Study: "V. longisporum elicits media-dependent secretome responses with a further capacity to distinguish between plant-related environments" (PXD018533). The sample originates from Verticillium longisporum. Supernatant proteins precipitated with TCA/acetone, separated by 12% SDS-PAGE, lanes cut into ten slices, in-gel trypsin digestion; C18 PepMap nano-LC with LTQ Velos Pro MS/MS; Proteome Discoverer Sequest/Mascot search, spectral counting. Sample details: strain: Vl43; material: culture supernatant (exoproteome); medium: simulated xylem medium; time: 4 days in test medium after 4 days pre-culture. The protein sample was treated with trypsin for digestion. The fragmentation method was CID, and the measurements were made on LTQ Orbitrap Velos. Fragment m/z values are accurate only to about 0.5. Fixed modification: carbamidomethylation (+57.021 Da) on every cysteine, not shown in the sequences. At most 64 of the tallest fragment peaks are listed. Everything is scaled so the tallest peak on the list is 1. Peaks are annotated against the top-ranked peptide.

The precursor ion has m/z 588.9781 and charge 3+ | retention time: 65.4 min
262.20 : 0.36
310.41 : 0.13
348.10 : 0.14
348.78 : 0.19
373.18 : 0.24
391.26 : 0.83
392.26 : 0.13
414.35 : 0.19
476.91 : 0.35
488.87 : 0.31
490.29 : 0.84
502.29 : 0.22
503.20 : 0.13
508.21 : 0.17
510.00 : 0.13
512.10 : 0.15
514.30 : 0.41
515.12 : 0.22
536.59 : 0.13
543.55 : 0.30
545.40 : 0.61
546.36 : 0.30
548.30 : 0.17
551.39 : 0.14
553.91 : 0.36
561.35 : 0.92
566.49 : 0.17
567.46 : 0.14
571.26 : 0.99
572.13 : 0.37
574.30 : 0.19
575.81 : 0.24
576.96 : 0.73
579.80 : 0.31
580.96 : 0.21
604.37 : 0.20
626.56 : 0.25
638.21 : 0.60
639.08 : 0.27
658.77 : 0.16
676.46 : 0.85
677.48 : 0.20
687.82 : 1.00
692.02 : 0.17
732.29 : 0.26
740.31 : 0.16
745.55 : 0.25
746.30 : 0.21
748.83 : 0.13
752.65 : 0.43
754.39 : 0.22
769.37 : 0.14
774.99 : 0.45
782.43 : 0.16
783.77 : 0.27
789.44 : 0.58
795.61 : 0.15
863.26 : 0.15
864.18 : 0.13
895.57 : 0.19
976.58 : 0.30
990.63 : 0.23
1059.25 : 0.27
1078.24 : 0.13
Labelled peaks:
y2 +SR 262.20
y3 +E 391.26
y4 +V 490.29
y5 +A 561.35
y6 +D 676.46
y7 +I 789.44
y11^2 626.56
b5 514.30
b9 976.58
b9^2 488.87
b10^2 +I 545.40
b12^2 +DA 638.21
b13^2 +V 687.82
b14^2 +E 752.65
y3-H2O 373.18
b10-H2O^2 536.59
y3 13C 392.26
y6 13C 677.48
Peptide: VVDTVAFMLIDAVESR
Estimated confidence: confident, 99%
PTMs: none
Molecular formula: C78H129N19O25S
Theoretical neutral mass: 1763.9128 Da
Mass error: -0.2 ppm
Matched intensity: 45%
Cleavages seen: 7 of 15
Order not fixed by the main ion series: V1-V5, A6-L9, S15-R16